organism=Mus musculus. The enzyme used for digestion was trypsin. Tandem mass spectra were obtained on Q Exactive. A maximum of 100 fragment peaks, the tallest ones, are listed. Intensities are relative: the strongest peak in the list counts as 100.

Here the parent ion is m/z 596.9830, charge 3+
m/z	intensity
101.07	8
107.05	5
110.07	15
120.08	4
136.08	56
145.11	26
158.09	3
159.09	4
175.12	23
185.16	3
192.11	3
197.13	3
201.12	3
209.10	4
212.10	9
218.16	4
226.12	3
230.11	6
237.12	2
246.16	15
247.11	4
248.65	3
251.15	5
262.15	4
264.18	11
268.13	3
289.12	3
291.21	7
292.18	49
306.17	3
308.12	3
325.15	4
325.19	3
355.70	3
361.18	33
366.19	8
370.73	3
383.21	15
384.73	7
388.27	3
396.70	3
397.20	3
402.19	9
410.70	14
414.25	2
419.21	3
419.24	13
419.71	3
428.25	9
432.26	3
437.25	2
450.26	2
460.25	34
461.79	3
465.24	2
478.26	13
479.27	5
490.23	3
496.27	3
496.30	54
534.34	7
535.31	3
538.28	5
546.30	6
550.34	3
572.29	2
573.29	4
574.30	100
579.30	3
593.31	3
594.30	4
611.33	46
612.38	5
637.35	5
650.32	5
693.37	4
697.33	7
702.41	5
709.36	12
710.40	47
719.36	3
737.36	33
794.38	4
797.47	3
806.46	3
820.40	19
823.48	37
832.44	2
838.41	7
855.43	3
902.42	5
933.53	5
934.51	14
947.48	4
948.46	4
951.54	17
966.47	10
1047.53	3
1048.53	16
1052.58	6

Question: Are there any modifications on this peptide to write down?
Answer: Yes. Modification(s): an iTRAQ 4-plex tag on the N-terminus.

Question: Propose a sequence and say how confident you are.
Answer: [iTRAQ4plex]-TDVNYTQLVDLHAR (99%)

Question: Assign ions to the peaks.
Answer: [(101.07, "Q immonium"), (110.07, "H immonium"), (136.08, "Y immonium"), (145.11, "whole tag"), (158.09, "y1-17"), (175.12, "y1"), (192.11, "y3(2+)"), (209.10, "int(HA)"), (212.10, "int(TQ-18)"), (218.16, "a1"), (230.11, "int(TQ)"), (246.16, "b1"), (248.65, "y4(2+)"), (251.15, "int(LH)"), (306.17, "y5(2+)"), (355.70, "y6(2+)"), (361.18, "b2"), (366.19, "y3-17"), (383.21, "y3"), (432.26, "a3"), (460.25, "b3"), (465.24, "int(VDLH)"), (479.27, "y4-17"), (496.30, "y4"), (546.30, "a4"), (574.30, "b4"), (594.30, "y5-17"), (611.33, "y5"), (693.37, "y6-17"), (709.36, "a5"), (710.40, "y6"), (737.36, "b5"), (806.46, "y7-17"), (820.40, "b6-18"), (823.48, "y7"), (838.41, "b6"), (933.53, "y8-18"), (934.51, "y8-17"), (948.46, "b7-18"), (951.54, "y8"), (966.47, "b7"), (1052.58, "y9")]

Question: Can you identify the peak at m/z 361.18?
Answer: m/z 361.18, ion b2, the first 2 residues (TD), charge 1+.

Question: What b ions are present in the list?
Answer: b1, b2, b3, b4, b5, b6 and b7.

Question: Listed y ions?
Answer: y1, y3, y4, y5, y6, y7, y8 and y9.

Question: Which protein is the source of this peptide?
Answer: Phospholipid hydroperoxide glutathione peroxidase GPX4 (Gpx4, O70325), residues 76 to 89 (shared; other genes: 1).